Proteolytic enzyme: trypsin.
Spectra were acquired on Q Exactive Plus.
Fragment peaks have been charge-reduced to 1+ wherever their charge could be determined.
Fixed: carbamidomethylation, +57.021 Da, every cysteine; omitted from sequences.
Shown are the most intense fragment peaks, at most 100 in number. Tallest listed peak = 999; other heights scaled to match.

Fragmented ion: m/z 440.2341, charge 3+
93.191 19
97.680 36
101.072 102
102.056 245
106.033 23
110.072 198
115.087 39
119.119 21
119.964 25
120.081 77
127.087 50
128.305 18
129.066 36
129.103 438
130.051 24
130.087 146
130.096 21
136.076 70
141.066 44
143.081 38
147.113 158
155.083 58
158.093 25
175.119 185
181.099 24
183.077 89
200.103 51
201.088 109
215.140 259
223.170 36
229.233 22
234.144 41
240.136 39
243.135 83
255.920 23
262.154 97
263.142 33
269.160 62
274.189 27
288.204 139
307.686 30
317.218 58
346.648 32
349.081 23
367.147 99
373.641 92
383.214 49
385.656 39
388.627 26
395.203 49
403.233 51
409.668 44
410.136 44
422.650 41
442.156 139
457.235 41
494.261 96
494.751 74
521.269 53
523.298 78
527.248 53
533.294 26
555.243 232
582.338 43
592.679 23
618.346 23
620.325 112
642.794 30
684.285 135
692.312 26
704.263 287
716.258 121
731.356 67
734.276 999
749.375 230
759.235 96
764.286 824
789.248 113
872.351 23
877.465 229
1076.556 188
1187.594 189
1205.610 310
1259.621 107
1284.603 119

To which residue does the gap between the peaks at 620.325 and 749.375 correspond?
That is a gap of 129.050, so it matches glutamate (E) (residue mass 129.043).

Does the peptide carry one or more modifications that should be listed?
No, there is none to report.

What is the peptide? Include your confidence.
LEAQKESSEGLK - 99%

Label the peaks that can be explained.
147.113: y1+, 317.218: y3+, 533.294: y5+, 620.325: y6+, 749.375: y7+, 877.465: y8+, 1076.556: y10+, 1205.610: y11+, 243.135: b2+, 129.103: y1-H2O+, 130.087: y1-NH3+, 731.356: y7-H2O+, 494.261: y9-H2O++, 494.751: y9-NH3++, 1187.594: y11-H2O+, 215.140: a2+, 101.072: immonium Q, 102.056: immonium E